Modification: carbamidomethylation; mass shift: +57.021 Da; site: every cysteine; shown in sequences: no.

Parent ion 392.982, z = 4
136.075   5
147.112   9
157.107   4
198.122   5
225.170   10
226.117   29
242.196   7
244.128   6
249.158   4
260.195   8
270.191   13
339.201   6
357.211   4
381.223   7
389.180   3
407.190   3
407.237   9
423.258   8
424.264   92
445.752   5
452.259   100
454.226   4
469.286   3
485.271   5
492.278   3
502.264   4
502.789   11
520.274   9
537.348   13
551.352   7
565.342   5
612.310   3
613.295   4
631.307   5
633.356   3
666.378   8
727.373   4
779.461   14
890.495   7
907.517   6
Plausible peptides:
- RIE[Dehydrated]AIPQIDKYLK (high, 90%)
Modifications: dehydration on E3; Chemical formula: C73H121N19O19; Calculated monoisotopic mass: 1567.9086 Da; Intensity explained: 87%; Backbone bonds with an ion: 11 of 12; Protein's organism: Schistosoma japonicum; Observed mass: 1567.899 Da; Stretches of unproven order: R1-I2
Annotated peaks: 136.075 is Imm-Y; 147.112 is y1; 198.122 is internal PQ-CO; 226.117 is internal PQ; 242.196 is a2; 244.128 is internal DK; 260.195 is y2; 270.191 is b2; 339.201 is internal IPQ; 357.211 is internal IDK; 381.223 is b3; 407.190 is internal DKY; 423.258 is y3; 424.264 is a4; 445.752 is y7-NH3++; 452.259 is b4; 454.226 is internal PQID; 485.271 is internal QIDK; 502.789 is y8++; 520.274 is internal IDKY; 537.348 is a5; 551.352 is y4; 565.342 is b5; 666.378 is y5; 779.461 is y6; 890.495 is y7-NH3; 907.517 is y7

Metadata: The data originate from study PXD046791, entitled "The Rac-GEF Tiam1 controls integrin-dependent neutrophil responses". The sample was obtained from Mus musculus. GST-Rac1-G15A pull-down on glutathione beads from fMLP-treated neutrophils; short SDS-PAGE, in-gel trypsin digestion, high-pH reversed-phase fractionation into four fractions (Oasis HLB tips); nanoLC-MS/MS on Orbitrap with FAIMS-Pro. Experimental condition: material: neutrophils; treatment: fMLP; bait GST-Rac1-G15A; extract: GST-Rac1-G15A pull-down, high-pH reversed-phase fractions. Proteins were proteolysed with trypsin. Acquisition details: instrument Orbitrap Fusion Lumos, fragmentation HCD.